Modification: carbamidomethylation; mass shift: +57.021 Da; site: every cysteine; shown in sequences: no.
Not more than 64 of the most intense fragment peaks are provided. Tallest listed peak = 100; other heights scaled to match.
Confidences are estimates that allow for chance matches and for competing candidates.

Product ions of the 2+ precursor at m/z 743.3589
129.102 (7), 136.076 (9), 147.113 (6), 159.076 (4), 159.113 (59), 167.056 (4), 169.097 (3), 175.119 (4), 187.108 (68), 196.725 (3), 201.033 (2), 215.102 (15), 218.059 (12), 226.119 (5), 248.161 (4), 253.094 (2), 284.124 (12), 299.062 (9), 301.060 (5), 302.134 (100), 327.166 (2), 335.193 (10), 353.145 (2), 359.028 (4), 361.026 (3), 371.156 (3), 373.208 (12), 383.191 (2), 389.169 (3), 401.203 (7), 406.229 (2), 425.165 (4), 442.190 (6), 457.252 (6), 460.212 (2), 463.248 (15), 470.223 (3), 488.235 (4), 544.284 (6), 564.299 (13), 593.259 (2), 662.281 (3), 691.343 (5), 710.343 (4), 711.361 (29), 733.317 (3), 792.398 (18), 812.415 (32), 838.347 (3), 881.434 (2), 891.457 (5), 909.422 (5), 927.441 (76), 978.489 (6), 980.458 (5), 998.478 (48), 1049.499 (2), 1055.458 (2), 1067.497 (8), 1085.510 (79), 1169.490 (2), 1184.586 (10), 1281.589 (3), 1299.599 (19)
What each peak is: 147.113 = y1, 248.161 = y2, 335.193 = y3, 406.229 = y4, 463.248 = y5, 564.299 = y6, 711.361 = y7, 812.415 = y8, 927.441 = y9, 998.478 = y10, 1085.510 = y11, 1184.586 = y12, 1299.599 = y13, 187.108 = b2, 302.134 = b3, 401.203 = b4, 488.235 = b5, 129.102 = y1-H2O, 1067.497 = y11-H2O, 1281.589 = y13-H2O, 169.097 = b2-H2O, 284.124 = b3-H2O, 383.191 = b4-H2O, 470.223 = b5-H2O, 159.113 = a2, 373.208 = a4, 159.076 = int(SA), 215.102 = int(VD)
Plausible peptides: {"SVDVSAN[Deamidated]TFTGASTK": "99%"}
Molecular formula: C62H100N16O26
Bond coverage: 13 of 14
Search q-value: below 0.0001
From protein: Anaphase-promoting complex subunit 4-like WD40 domain-containing protein (SMACR_06119, A0A8S8ZWC2)
Residues: 394-408
Species: Sordaria macrospora
Order taken from the database: S1-V2

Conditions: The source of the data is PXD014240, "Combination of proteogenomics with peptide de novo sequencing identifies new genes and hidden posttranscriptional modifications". The origin of the sample is Sordaria macrospora. The sample: strain: R19027 (wild type); genotype: wild type; genome: PRJNA391581; material: mycelium; time: 7 days; medium: BMM liquid medium; method: trypsin digestion, pH 8. Digest: trypsin.